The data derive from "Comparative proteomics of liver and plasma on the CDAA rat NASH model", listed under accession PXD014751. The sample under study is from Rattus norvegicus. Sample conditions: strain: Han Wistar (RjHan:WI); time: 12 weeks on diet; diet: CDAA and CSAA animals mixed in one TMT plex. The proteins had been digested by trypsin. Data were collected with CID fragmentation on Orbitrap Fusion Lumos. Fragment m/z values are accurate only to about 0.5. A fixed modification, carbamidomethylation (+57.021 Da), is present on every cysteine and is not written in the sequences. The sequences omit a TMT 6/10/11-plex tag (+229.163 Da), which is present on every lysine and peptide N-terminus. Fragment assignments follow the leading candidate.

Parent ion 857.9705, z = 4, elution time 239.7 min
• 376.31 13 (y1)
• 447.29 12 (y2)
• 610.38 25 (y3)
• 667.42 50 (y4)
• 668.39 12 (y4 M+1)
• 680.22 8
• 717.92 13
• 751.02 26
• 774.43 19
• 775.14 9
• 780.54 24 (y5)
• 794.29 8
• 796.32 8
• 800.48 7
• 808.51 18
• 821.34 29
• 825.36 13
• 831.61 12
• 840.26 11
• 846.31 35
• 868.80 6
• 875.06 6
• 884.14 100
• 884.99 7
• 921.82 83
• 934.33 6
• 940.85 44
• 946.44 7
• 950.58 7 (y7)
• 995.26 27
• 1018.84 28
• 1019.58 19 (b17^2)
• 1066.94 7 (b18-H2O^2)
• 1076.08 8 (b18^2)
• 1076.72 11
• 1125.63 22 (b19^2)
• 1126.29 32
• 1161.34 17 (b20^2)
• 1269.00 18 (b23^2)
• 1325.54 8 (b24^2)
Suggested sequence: DSGPLVPLHYYGFGYAALVATGGIIGYAK
P(correct): 90%
Mods: only the fixed ones; Chemical formula: C158[13C]8H248N34[15N]2O42; Precursor error: -1.7 ppm; Intensity explained: 30%; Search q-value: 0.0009; Residues whose order the peaks leave open: D1-A17, T21-G22